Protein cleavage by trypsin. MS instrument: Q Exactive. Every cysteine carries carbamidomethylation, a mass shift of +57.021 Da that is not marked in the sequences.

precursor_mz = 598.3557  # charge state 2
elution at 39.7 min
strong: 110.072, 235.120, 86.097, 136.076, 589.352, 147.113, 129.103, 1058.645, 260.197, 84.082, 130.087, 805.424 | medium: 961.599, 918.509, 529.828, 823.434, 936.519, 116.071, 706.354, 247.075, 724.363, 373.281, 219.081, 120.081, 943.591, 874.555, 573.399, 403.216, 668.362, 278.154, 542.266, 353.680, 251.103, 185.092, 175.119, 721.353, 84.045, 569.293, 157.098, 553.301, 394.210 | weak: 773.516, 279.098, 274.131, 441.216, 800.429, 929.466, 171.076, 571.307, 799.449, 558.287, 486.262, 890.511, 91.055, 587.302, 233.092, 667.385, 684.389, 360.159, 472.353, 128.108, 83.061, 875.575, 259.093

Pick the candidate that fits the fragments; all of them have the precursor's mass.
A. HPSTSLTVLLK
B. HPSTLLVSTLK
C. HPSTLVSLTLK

Candidate A.

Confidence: firm, 99%
Fragment matches:
immonium H: 110.072
b2+: 235.120
immonium L/I: 86.097
parent-H2O++: 589.352
y1+: 147.113
y1-H2O+: 129.103
y10+: 1058.645
y2+: 260.197
immonium K-NH3: 84.082
y1-NH3+: 130.087
b8-H2O+: 805.424
y9+: 961.599
b9-H2O+: 918.509
y10++: 529.828
b8+: 823.434
b9+: 936.519
b7-H2O+: 706.354
b7+: 724.363
y3+: 373.281
y9-H2O+: 943.591
y8+: 874.555
y5+: 573.399
b8-H2O++: 403.216
b7-H2O++: 353.680
internal PS: 185.092
internal PS-CO: 157.098
y7+: 773.516
internal PSTSLT: 587.302
y4+: 472.353